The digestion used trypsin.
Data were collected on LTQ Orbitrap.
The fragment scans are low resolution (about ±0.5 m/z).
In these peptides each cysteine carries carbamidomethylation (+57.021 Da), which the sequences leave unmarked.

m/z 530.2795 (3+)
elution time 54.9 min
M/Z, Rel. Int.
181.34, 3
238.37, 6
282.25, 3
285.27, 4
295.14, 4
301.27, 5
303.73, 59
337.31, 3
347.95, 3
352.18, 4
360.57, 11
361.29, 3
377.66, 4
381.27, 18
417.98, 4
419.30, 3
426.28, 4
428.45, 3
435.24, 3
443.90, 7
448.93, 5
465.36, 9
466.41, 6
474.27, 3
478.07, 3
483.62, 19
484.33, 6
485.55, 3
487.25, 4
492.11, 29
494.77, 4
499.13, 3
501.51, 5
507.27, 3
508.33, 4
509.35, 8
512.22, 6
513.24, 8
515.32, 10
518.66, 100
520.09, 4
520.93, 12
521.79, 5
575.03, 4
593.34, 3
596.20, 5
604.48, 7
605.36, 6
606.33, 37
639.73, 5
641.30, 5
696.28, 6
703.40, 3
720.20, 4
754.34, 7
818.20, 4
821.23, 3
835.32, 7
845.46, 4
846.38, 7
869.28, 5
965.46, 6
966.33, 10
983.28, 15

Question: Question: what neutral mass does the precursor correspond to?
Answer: 1587.817 Da, i.e. (m/z − 1.00728) × 3.

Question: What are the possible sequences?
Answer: FHQLDIDNPQSIR[Label:13C(6)] - confident, 99%

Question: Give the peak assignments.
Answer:
m/z 381.27: y(3)
m/z 606.33: y(5)
m/z 303.73: y(5)(2+)
m/z 360.57: y(6)(2+)
m/z 835.32: y(7)
m/z 641.30: b(5)
m/z 754.34: b(6)
m/z 377.66: b(6)(2+)
m/z 869.28: b(7)
m/z 435.24: b(7)(2+)
m/z 983.28: b(8)
m/z 966.33: b(8)-NH3
m/z 483.62: b(8)-H2O(2+) or b(8)-NH3(2+)
m/z 492.11: b(8)(2+) or y(4)-NH3